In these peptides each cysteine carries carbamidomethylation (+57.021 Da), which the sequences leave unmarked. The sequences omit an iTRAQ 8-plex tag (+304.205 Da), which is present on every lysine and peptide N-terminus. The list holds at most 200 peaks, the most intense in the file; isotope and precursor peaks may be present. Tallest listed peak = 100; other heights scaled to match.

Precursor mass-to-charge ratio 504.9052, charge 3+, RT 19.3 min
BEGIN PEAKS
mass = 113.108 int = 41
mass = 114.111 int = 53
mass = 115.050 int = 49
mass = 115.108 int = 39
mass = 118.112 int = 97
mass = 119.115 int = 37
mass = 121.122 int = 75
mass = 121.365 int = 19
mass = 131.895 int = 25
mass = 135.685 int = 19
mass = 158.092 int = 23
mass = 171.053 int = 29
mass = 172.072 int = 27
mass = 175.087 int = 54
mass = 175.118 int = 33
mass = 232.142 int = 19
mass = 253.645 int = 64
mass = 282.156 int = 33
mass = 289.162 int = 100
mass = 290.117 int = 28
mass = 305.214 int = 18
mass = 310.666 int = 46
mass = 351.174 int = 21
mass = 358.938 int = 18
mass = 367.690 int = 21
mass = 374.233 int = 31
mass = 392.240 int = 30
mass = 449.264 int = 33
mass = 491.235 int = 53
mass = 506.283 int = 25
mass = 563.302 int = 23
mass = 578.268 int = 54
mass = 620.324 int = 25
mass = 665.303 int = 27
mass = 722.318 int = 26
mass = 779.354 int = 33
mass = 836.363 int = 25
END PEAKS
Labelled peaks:
175.118 y1 +R
232.142 y2 +G
289.162 y3 +G
491.235 y4 +W(+15.99)
578.268 y5 +S
665.303 y6 +S
722.318 y7 +G
779.354 y8 +G
836.363 y9 +G
392.240 b1 +S
449.264 b2 +G
563.302 b4 +GG
620.324 b5 +G
158.092 y1-17
115.050 internal GG
172.072 internal GGG
305.214 cleaved tag
113.108 reporter ion
114.111 reporter ion
115.108 reporter ion
118.112 reporter ion
119.115 reporter ion
121.122 reporter ion
Proposed peptide: SGGGGGGGGSSW(+15.99)GGR
Match confidence: fairly high
Other candidates: nothing close
Modifications: oxidation on W12
Elemental formula: C53[13C]7H93N22[15N]O23
Calculated mass: 1511.7020 Da
Explained intensity: 68%
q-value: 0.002
Source protein: Heterogeneous nuclear ribonucleoprotein A0 (HNRNPA0, A0A452DNL2)
Taxon: Capra hircus
Order not fixed by the main ion series: none

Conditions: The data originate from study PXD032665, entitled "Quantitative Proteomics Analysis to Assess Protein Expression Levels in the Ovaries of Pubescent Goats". The biological source of the sample is Capra hircus. Experimental condition: strain: Anhui white goat; material: ovary; itraq mix: prepubertal and pubertal ovaries. Digested with trypsin. Source instrument: Q Exactive HF.